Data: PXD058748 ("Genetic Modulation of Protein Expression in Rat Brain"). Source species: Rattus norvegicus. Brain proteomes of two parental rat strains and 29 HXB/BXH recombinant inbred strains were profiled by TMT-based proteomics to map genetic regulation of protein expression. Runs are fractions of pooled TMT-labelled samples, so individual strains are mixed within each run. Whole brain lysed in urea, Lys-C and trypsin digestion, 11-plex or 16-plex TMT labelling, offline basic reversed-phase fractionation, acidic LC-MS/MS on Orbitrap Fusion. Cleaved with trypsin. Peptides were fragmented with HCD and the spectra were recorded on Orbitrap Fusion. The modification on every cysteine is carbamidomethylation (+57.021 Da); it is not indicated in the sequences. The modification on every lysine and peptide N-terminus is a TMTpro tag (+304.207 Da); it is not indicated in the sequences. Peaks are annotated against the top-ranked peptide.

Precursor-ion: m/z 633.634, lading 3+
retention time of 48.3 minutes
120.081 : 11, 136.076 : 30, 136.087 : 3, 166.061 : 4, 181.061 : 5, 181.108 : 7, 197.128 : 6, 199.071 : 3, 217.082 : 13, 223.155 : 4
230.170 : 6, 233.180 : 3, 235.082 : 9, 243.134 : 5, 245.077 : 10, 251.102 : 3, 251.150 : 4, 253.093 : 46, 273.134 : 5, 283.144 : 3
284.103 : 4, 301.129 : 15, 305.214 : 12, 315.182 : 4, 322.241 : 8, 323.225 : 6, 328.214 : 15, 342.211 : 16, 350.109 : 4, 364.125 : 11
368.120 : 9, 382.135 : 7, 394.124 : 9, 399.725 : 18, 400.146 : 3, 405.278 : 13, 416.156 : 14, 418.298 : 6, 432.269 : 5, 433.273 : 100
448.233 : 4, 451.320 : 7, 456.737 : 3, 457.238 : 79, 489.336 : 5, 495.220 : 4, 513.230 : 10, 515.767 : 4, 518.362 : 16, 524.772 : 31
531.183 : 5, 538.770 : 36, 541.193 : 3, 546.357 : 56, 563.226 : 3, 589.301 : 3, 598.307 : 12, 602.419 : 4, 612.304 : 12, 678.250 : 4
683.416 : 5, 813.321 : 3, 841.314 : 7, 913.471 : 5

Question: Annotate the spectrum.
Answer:
120.081 → imm(F)
136.076 → imm(Y)
217.082 → internal DE-CO
223.155 → internal LH-CO
243.134 → y2-H2O
245.077 → internal DE
251.150 → internal LH
253.093 → internal HD
273.134 → internal YH-CO
301.129 → internal YH
305.214 → tag ion
342.211 → b3^2+
364.125 → internal HDE-H2O
368.120 → internal HDD
382.135 → internal HDE
394.124 → internal DDY
399.725 → b4^2+
405.278 → a1
416.156 → internal YHD
433.273 → b1
448.233 → b5-H2O^2+
457.238 → b5^2+
495.220 → y4-H2O
513.230 → y4
518.362 → a2
531.183 → internal HDDY
538.770 → b6^2+
541.193 → internal DDYF
546.357 → b2
563.226 → internal FYHD
612.304 → b7^2+
683.416 → b3
913.471 → b5

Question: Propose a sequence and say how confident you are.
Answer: QLHDDYFYHDEL, 99%

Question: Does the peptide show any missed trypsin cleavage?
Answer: None.

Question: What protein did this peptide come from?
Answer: Reticulocalbin-2 (Rcn2, Q62703), residues 309 to 320.

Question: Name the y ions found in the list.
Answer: y4.